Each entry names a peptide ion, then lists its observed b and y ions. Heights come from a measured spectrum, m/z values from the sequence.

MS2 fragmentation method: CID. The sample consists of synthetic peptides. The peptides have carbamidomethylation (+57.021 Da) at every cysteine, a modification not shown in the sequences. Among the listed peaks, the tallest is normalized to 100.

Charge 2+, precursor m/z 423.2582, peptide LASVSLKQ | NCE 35
147.076	12	y1
185.128	34	b2
272.160	8	b3
275.171	7	y2
287.682	1	y5^2
331.198	5	y6^2
350.224	1	b7^2
366.716	1	y7^2
371.229	6	b4
388.255	9	y3
458.261	3	b5
475.287	39	y4
571.345	7	b6
574.356	13	y5
661.388	100	y6
699.440	22	b7
732.425	7	y7

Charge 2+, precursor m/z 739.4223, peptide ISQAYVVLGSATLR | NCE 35
288.203	2	y2
329.182	1	b3
359.216	1	y7^2
389.251	10	y3
400.219	3	b4
458.285	1	y9^2
460.288	14	y4
539.816	1	y10^2
547.320	29	y5
563.282	7	b5
575.335	1	y11^2
604.341	100	y6
639.364	4	y12^2
662.351	14	b6
682.880	1	y13^2
717.425	31	y7
761.419	16	b7
816.494	36	y8
874.503	44	b8
915.562	25	y9
931.525	19	b9
1018.557	6	b10
1078.625	12	y10
1089.594	2	b11
1149.663	6	y11
1190.642	2	b12
1277.721	1	y12
1303.726	1	b13
1364.753	1	y13

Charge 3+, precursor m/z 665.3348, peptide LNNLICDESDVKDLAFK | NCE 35
228.134	9	b2
294.181	1	y2
297.168	1	y5^2
342.177	10	b3
361.216	1	y6^2
365.218	1	y3
410.750	8	y7^2
455.261	11	b4
468.263	1	y8^2
478.302	3	y4
511.779	3	y9^2
568.345	6	b5
576.301	5	y10^2
593.329	2	y5
633.814	6	y11^2
713.830	58	y12^2
721.424	1	y6
728.376	1	b6
758.851	2	b13^2
770.372	100	y13^2
815.393	1	b14^2
820.493	1	y7
826.914	27	y14^2
843.403	1	b7
850.912	1	b15^2
883.935	72	y15^2
924.446	1	b16^2
935.520	1	y8
940.957	15	y16^2
972.445	1	b8
1022.552	1	y9
1059.478	1	b9
1151.594	1	y10
1174.505	1	b10
1266.621	1	y11
1273.573	1	b11
1426.652	1	y12

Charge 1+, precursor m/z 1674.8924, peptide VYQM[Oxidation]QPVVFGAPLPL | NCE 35
510.329	1	y5
538.233	1	b4
567.350	2	y6
666.292	3	b5
714.419	3	y7
763.344	3	b6
813.487	4	y8
862.413	8	b7
912.555	2	y9
961.481	24	b8
1009.608	19	y10
1108.550	39	b9
1137.667	9	y11
1165.571	9	b10
1236.608	100	b11
1284.702	3	y12
1333.661	2	b12
1412.761	3	y13
1446.745	60	b13
1543.798	2	b14
1575.824	1	y14

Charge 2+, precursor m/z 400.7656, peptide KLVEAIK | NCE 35
147.113	14	y1
230.642	1	y4^2
242.186	7	b2
260.197	3	y2
271.171	1	b5^2
280.176	1	y5^2
331.234	14	y3
336.718	2	y6^2
341.255	4	b3
460.277	12	y4
470.297	6	b4
541.334	6	b5
559.345	78	y5
654.419	30	b6
672.429	100	y6

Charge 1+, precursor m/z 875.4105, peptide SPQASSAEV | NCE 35
247.129	1	y2
313.151	3	b3
318.166	1	y3
384.188	19	b4
405.198	1	y4
471.220	14	b5
492.230	1	y5
558.252	9	b6
563.267	4	y6
629.289	33	b7
691.326	11	y7
758.332	100	b8
788.378	2	y8

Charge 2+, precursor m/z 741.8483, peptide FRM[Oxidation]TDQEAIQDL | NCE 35
247.129	2	y2
304.177	2	b2
375.187	21	y3
398.176	1	b6^2
451.212	2	b3
462.698	1	b7^2
488.271	9	y4
498.216	12	b8^2
552.260	4	b4
554.758	31	b9^2
559.309	6	y5
618.788	54	b10^2
667.287	21	b5
668.314	7	y11^2
676.301	95	b11^2
688.351	5	y6
795.345	10	b6
816.410	5	y7
924.388	21	b7
931.437	2	y8
995.425	39	b8
1032.484	1	y9
1108.509	100	b9
1179.520	2	y10
1236.568	8	b10
1335.621	1	y11
1351.595	1	b11

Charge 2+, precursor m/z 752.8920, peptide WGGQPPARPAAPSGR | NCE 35
232.140	5	y2
244.108	9	b2
301.130	11	b3
319.172	6	y3
328.180	2	y7^2
406.230	6	y8^2
416.225	20	y4
429.188	16	b4
474.246	5	b9^2
487.262	13	y5
490.275	9	y10^2
509.764	3	b10^2
526.241	7	b5
538.802	84	y11^2
545.283	7	b11^2
558.299	7	y6
593.809	9	b12^2
623.294	10	b6
631.342	32	y13^2
637.325	14	b13^2
655.352	100	y7
659.852	23	y14^2
694.331	24	b7
811.453	3	y8
850.432	31	b8
882.490	6	y9
947.485	2	b9
979.543	10	y10
1018.522	11	b10
1076.596	8	y11
1089.559	34	b11
1186.612	1	b12
1204.655	1	y12
1261.676	4	y13
1273.644	3	b13
1318.698	1	y14
1330.665	20	b14

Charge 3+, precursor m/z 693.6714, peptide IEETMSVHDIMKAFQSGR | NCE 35
224.119	1	y4^2
232.140	1	y2
243.134	9	b2
319.172	1	y3
333.172	1	y6^2
372.177	3	b3
397.219	4	y7^2
447.231	4	y4
464.216	1	b8^2
473.224	3	b4
519.282	6	y9^2
576.795	4	y10^2
578.271	2	b10^2
594.299	10	y5
604.265	5	b5
643.791	6	b11^2
645.325	16	y11^2
665.337	23	y6
738.375	26	y13^2
743.357	5	b13^2
790.365	3	b7
793.432	3	y7
803.895	19	y14^2
854.419	30	y15^2
880.921	2	b15^2
918.940	100	y16^2
924.437	4	b16^2
924.472	4	y8
927.424	2	b8
952.948	1	b17^2
983.461	19	y17^2
1037.556	2	y9
1042.451	3	b9
1152.583	1	y10
1155.535	2	b10
1286.576	3	b11
1289.642	1	y11
1388.710	1	y12
1414.671	1	b12

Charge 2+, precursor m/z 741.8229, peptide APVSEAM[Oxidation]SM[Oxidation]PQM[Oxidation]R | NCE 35
268.166	4	b3
322.154	3	y2
355.198	3	b4
391.170	1	y6^2
450.213	1	y3
484.240	11	b5
500.206	2	y8^2
547.266	100	y4
555.277	9	b6
608.244	9	y10^2
657.778	5	y11^2
694.301	11	y5
702.313	13	b7
706.304	12	y12^2
781.333	24	y6
789.345	6	b8
928.369	18	y7
936.380	44	b9
999.406	26	y8
1033.433	1	b10
1128.448	8	y9
1161.491	4	b11
1215.480	19	y10
1308.527	5	b12
1314.549	4	y11
1411.601	1	y12

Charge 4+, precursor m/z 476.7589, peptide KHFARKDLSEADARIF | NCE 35
166.086	4	y1
207.118	1	b3^2
218.139	1	y3^2
242.637	1	b4^2
253.658	1	y4^2
256.826	1	b6^3
266.161	1	b2
279.170	2	y2
295.168	1	b7^3
311.171	5	y5^2
320.688	1	b5^2
332.863	1	b8^3
346.690	5	y6^2
361.873	2	b9^3
384.735	1	b6^2
404.888	10	b10^3
411.211	4	y7^2
422.223	1	y11^3
428.567	27	b11^3
435.271	9	y3
442.248	1	b7^2
454.727	1	y8^2
466.909	13	b12^3
490.588	2	b13^3
497.935	1	y13^3
498.791	2	b8^2
506.309	22	y4
511.269	1	y9^2
542.622	10	b14^3
546.958	4	y14^3
568.783	1	y10^2
580.316	13	b15^3
592.644	100	y15^3
606.828	12	b10^2
621.336	33	y5
632.830	2	y11^2
640.368	1	b5
642.346	9	b11^2
692.373	11	y6
699.860	4	b12^2
710.881	1	y12^2
735.378	1	b13^2
746.399	1	y13^2
768.463	1	b6
813.429	1	b14^2
819.934	1	y14^2
821.415	1	y7
908.447	1	y8
1021.531	1	y9